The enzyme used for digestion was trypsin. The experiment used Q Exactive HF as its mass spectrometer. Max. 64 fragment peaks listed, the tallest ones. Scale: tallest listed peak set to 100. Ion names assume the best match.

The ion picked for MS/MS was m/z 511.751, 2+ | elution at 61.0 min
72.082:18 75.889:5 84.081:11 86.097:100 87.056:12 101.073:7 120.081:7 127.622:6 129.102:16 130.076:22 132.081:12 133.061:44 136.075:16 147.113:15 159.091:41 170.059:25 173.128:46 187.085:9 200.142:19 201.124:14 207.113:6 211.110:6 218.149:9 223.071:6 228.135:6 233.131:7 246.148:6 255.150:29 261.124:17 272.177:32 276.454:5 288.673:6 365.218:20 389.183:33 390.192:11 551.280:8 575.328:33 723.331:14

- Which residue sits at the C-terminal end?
  Lysine, i.e. K.

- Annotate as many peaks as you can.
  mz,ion
84.081,imm. K-NH3
86.097,imm. L/I
120.081,imm. F
129.102,y1-H2O
147.113,y1
159.091,imm. W
201.124,y2-NH3
218.149,y2
272.177,a2
365.218,y3
551.280,y5
723.331,y7

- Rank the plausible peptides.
  WLGDADFAK (confident, 99%)

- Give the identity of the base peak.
  m/z 86.097 corresponds to imm. L/I, i.e. the immonium ion of leucine or isoleucine.